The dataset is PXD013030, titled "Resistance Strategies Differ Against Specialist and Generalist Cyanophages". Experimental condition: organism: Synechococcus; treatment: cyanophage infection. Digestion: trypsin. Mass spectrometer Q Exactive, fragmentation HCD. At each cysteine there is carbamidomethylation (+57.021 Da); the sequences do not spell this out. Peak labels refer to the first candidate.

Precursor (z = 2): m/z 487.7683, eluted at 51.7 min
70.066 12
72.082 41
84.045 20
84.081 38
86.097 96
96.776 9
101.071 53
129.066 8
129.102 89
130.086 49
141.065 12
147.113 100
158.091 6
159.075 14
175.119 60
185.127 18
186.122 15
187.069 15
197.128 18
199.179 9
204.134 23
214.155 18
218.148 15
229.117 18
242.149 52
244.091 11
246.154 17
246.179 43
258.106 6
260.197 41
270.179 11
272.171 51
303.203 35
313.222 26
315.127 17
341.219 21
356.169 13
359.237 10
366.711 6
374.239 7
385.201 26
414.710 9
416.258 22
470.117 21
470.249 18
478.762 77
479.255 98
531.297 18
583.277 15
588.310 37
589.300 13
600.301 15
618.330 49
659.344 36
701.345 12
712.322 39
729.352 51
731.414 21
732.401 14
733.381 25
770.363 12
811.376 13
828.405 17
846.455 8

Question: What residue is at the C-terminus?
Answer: K, that is, lysine.

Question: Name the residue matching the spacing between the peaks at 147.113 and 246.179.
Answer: The separation is 99.066, consistent with valine (V) at residue mass 99.068.

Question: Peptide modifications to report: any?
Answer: No, nothing to report.

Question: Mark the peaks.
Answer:
y1 147.113
parent-NH3 2+ 479.255
immonium L/I 86.097
y1-H2O 129.102
parent-H2O 2+ 478.762
a1 101.071
b2 242.149
b6 729.352
y1-NH3 130.086
y2 246.179
immonium V 72.082
b6-NH3 712.322
immonium K-NH3 84.081
y6 733.381
immonium E-H2O 84.045
internal EV 229.117
a2 214.155
b7 828.405
b5 600.301
b5-NH3 583.277
b7-NH3 811.376
b6-H2O 2+ 356.169
b7 2+ 414.710
y7 846.455

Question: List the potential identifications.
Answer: QLSRDEVK
ID confidence: fairly high, 95%

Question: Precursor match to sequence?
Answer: Theory gives m/z 487.7669; the error is then +2.9 ppm.

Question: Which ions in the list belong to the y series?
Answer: y1, y2, y6 and y7.

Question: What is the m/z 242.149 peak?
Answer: m/z 242.149, ion b2, the first 2 residues (QL), charge 1+.

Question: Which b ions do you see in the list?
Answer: b2, b5, b6 and b7.